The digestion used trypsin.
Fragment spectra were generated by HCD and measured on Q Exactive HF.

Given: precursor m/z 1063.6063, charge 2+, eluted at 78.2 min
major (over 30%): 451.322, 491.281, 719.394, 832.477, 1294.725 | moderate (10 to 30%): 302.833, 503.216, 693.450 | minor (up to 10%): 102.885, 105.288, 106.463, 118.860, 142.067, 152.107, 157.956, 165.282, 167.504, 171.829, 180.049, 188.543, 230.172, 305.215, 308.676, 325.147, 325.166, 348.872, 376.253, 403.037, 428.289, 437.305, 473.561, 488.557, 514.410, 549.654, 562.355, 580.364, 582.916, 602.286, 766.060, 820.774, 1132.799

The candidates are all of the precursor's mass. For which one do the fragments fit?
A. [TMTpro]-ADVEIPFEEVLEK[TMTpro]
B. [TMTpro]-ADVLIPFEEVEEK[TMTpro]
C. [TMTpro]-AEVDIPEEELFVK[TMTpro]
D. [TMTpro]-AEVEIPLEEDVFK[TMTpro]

Choose A, [TMTpro]-ADVEIPFEEVLEK[TMTpro].

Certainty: 99%
Explained peaks: [(451.322, "y1"), (580.364, "y2"), (693.450, "y3"), (1294.725, "y8"), (376.253, "b1"), (491.281, "b2"), (719.394, "b4"), (832.477, "b5"), (562.355, "a3"), (503.216, "internal PFEE"), (602.286, "internal PFEEV"), (305.215, "tag ion")]